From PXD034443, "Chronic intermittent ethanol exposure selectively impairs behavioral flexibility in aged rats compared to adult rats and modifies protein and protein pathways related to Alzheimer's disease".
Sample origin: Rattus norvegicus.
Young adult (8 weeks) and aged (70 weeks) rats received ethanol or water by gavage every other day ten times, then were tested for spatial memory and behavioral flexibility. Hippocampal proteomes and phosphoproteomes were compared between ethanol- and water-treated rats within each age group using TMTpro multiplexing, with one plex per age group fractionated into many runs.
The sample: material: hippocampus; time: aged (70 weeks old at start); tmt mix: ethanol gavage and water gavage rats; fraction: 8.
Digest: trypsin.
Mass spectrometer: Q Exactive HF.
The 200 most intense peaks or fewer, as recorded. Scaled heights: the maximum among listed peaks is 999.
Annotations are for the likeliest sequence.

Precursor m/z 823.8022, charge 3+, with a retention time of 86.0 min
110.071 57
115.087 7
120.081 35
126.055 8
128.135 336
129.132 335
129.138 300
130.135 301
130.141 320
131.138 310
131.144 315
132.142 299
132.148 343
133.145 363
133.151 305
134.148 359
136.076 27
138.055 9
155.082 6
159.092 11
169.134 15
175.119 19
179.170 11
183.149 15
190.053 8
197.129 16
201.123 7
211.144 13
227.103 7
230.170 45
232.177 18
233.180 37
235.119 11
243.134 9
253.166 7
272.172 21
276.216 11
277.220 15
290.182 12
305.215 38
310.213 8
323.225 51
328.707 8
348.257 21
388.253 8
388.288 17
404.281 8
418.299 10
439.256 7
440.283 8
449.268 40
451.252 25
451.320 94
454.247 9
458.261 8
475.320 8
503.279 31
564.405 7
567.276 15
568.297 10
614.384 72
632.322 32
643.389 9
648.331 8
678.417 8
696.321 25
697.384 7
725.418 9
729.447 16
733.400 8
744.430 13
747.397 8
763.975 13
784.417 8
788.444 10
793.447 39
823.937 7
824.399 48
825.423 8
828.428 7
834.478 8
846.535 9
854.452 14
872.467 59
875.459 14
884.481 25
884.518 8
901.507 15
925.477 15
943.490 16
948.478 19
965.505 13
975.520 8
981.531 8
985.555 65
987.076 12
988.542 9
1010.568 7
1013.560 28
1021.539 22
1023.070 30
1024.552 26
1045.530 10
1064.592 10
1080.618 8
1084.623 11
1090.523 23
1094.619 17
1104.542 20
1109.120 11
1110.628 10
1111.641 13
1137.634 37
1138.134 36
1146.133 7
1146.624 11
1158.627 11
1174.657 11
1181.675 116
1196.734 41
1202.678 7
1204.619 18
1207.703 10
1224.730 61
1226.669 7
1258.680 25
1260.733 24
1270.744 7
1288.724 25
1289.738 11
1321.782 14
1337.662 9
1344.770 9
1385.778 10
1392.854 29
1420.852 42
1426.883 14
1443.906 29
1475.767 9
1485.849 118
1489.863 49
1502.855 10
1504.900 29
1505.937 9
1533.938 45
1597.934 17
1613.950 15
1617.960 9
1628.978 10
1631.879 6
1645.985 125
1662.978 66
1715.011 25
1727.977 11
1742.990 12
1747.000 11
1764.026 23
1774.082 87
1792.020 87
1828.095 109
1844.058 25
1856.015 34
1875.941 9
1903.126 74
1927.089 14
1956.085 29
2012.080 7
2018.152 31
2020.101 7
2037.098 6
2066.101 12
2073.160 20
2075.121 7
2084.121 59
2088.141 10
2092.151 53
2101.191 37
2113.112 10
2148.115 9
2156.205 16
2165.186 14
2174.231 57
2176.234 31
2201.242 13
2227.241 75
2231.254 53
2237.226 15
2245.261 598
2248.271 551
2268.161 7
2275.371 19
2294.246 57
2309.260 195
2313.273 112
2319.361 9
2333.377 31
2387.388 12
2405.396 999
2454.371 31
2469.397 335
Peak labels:
- y1, 451.320
- y2, 614.384
- y4, 872.467
- y5, 985.555
- y6, 1084.623
- y7, 1181.675
- y10, 1504.900
- y12, 1774.082
- y13, 1903.126
- y14, 2018.152
- b2, 567.276
- b3, 696.321
- b5, 965.505
- b8, 1288.724
- b9, 1385.778
- b11, 1597.934
- b13, 1856.015
- y3-H2O, 725.418
- y4-H2O, 854.452
- b2-CH4SO, 503.279
- b3-CH4SO, 632.322
- b5-CH4SO, 901.507
- b5-NH3, 948.478
- b6-NH3, 1045.530
- b7-CH4SO, 1111.641
- b8-CH4SO, 1224.730
- b9-CH4SO, 1321.782
- b10-CH4SO, 1420.852
- b11-CH4SO, 1533.938
- b12-CH4SO, 1662.978
- b13-CH4SO, 1792.020
- a8, 1260.733
- precursor, 2469.397
- Y immonium, 136.076
- tag ion, 305.215
- reporter, 128.135
- reporter, 129.132
- reporter, 129.138
- reporter, 130.135
- reporter, 130.141
- reporter, 131.138
- reporter, 131.144
- reporter, 132.142
- reporter, 132.148
- reporter, 133.145
- reporter, 133.151
- reporter, 134.148
- b8 iso1, 1289.738
Rank 1: [+304.2071]-M[+15.9949]DELRPLIPVLEEYK[+304.2071], 0.90
Mods: a TMTpro tag on the N-terminus, oxidation on M1 and a TMTpro tag on K15; Chemical formula: C100[13C]14H187N21[15N]4O32S; Calculated mass: 2468.3846 Da; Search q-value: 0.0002; Species: Rattus norvegicus; Order not shown by the fragments: L4-R5, P6-I8